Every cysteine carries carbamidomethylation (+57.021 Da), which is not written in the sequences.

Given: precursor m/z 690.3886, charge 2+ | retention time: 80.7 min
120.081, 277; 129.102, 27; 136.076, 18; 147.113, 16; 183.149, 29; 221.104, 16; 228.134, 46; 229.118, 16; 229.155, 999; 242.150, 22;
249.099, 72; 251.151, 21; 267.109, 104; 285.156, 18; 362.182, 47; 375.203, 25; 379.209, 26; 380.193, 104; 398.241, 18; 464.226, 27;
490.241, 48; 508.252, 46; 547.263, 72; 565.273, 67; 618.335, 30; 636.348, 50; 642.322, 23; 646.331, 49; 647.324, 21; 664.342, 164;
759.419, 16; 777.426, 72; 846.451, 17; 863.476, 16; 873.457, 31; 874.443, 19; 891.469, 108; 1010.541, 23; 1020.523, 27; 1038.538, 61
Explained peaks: y(2)+ +PL 229.155; b(2)+ +EH 267.109; b(3)+ +L 380.193; b(4)+ +Q 508.252; b(5)+ +G 565.273; b(6)+ +V 664.342; b(7)+ +L 777.426; b(8)+ +N 891.469; b(9)+ +F 1038.538; b(2)-H2O+ 249.099; b(3)-H2O+ 362.182; b(4)-H2O+ 490.241; b(5)-H2O+ 547.263; b(6)-H2O+ 646.331; b(7)-H2O+ 759.419; b(8)-H2O+ 873.457; b(8)-NH3+ 874.443; b(9)-H2O+ 1020.523; a(6)+ 636.348; a(8)+ 863.476; a(9)+ 1010.541; int LN 228.134; int LQ 242.150; int HL 251.151; int QGV 285.156; int LNF 375.203; int HLQ 379.209; int LQGV 398.241; immonium F 120.081
Interpretation: EHLQGVLNFLPL 99%
Modifications: none
Monoisotopic mass: 1378.7609 Da
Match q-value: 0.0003
Precursor neutral mass: 1378.763 Da
Residues the ladder does not order: E1-H2, P11-L12

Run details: Proteins were cut into peptides with trypsin. The fragmentation method was HCD, and the measurements were made on Q Exactive.